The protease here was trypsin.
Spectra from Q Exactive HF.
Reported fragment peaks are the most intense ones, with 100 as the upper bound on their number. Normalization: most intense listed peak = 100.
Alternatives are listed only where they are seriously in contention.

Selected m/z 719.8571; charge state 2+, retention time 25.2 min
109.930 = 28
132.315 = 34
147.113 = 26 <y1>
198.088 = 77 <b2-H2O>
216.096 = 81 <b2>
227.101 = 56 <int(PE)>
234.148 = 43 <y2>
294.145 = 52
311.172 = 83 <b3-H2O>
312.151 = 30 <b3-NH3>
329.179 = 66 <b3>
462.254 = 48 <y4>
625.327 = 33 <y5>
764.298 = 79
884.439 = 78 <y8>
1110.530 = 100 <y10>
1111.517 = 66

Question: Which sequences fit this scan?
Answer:
* QSLPEGTTYDLSK - almost certain, 99%

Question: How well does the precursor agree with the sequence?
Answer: The calculated m/z comes out at 719.8566, for an error of +0.6 ppm.

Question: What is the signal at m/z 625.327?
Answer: Ion y5 is the peak at m/z 625.327: the last 5 residues (YDLSK), charge 1+.

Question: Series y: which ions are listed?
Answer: y1, y2, y4, y5, y8 and y10.